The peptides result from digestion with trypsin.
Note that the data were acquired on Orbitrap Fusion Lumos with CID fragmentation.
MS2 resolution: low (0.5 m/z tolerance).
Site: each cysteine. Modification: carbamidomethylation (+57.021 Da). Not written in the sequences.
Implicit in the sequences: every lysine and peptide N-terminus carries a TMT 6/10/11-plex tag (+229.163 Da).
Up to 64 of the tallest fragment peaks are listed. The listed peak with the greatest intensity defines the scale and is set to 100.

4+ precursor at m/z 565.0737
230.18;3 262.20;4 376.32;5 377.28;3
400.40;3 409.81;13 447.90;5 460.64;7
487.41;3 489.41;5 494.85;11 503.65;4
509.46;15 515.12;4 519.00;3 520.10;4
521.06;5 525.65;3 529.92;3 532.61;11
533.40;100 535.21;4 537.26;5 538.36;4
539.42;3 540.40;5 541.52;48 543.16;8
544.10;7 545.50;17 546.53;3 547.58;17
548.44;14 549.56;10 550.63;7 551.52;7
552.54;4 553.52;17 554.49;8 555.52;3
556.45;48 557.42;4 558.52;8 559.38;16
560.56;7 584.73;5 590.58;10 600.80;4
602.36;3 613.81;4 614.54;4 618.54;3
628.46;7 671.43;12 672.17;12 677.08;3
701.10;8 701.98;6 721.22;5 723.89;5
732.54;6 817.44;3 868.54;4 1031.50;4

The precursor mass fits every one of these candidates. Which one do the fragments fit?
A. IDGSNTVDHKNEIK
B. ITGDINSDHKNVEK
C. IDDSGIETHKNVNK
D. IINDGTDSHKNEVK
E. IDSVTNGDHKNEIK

Selected: A, IDGSNTVDHKNEIK.

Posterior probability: 99%
Ions assigned: y1 at 376.32, y2 at 489.41, y3 at 618.54, y4 at 732.54, y5^2 at 545.50, y7^2 at 671.43, b4 at 602.36, b6 at 817.44, b8 at 1031.50, b10^3 at 509.46, b11^3 at 547.58, b12^3 at 590.58, b11-H2O^3 at 541.52